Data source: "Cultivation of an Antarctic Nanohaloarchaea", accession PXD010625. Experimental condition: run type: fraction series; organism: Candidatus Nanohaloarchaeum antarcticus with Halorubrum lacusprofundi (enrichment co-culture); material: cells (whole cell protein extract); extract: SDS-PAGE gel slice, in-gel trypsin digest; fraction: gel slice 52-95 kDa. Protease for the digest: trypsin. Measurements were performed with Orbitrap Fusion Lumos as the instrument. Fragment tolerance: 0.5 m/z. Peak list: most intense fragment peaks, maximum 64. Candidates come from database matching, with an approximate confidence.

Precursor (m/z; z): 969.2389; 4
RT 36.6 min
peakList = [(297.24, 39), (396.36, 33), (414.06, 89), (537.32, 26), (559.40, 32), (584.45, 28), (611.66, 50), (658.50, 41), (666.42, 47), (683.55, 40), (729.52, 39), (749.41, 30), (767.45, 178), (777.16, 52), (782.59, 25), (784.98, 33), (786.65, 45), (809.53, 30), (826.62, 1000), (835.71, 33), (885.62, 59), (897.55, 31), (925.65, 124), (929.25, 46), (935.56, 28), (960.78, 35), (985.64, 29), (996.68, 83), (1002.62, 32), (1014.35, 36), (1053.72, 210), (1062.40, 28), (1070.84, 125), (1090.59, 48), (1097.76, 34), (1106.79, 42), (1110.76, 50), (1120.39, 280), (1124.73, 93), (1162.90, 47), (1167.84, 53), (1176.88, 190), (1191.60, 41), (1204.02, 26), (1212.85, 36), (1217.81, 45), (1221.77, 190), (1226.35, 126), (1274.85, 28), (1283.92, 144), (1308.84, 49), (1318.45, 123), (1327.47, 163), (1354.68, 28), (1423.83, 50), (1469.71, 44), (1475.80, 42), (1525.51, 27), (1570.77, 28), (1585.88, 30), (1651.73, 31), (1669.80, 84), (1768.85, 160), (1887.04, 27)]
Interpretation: GGDGIHETPPETYDTVVKENVLVDSPAGAVPAVAEAIR - 0.99
Modified residues: none | Calculated mass: 3872.9432 Da | Mass error: -4.3 ppm | Matched intensity: 80% | Order not shown by the fragments: G1-H6, P9-E11, K18-N20, A34-R38
Peak assignments: 559.40 -> y5, 658.50 -> y6, 729.52 -> y7, 826.62 -> y8, 414.06 -> y8 2+, 925.65 -> y9, 996.68 -> y10, 1053.72 -> y11, 1124.73 -> y12, 1221.77 -> y13, 611.66 -> y13 2+, 1308.84 -> y14, 1423.83 -> y15, 537.32 -> b6, 666.42 -> b7, 767.45 -> b8, 1090.59 -> b11, 1191.60 -> b12, 1354.68 -> b13, 1469.71 -> b14, 1570.77 -> b15, 1669.80 -> b16, 1768.85 -> b17, 1070.84 -> b20 2+, 1120.39 -> b21 2+, 1176.88 -> b22 2+, 1226.35 -> b23 2+, 1283.92 -> b24 2+, 1327.47 -> b25 2+, 809.53 -> y8-NH3, 1106.79 -> y12-H2O, 749.41 -> b8-H2O, 1651.73 -> b16-H2O, 1167.84 -> b22-H2O 2+, 1274.85 -> b24-H2O 2+, 1318.45 -> b25-H2O 2+